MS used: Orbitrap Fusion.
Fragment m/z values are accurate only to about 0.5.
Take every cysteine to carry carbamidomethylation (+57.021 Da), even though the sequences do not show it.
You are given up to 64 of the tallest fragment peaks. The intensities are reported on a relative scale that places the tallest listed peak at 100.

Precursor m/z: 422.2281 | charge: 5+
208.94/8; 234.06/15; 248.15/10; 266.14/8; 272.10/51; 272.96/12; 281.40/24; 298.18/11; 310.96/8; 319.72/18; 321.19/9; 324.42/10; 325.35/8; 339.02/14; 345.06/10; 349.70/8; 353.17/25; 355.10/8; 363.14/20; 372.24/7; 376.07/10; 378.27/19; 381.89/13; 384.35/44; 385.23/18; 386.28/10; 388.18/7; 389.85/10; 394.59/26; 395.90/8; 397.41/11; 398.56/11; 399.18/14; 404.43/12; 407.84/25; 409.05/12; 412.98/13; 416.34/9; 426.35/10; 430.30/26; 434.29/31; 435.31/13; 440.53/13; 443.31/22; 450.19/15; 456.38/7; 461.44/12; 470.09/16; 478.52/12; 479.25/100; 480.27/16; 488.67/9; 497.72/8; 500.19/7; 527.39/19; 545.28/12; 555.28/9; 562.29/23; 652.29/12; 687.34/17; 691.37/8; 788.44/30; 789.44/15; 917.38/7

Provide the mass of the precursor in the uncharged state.
2106.104 Da, i.e. (m/z − 1.00728) × 5.

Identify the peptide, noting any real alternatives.
R[+10.0083]R[+10.0083]GEEGHDPK[+8.0142]EPEQLR[+10.0083]K[+8.0142], probability 99%

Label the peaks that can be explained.
b8++ (479.25), y9+++ (384.35), y3 (434.29), y6 (788.44), b6++ (353.17), y4 (562.29), y8++ (527.39), b6-H2O (687.34), y6 M+1 (789.44), y3 M+1 (435.31), y4-NH3 (545.28), y2 (321.19), y5 (691.37), y7 (917.38), b3-H2O (372.24)

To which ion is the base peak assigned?
The ion at m/z 479.25 is b8++, corresponding to the first 8 residues (RRGEEGHD), charge 2+.

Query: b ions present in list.
b6 and b8.

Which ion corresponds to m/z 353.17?
It is b6++ at m/z 353.17: the first 6 residues (RRGEEG), charge 2+.

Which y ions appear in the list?
y2, y3, y4, y5, y6, y7, y8 and y9.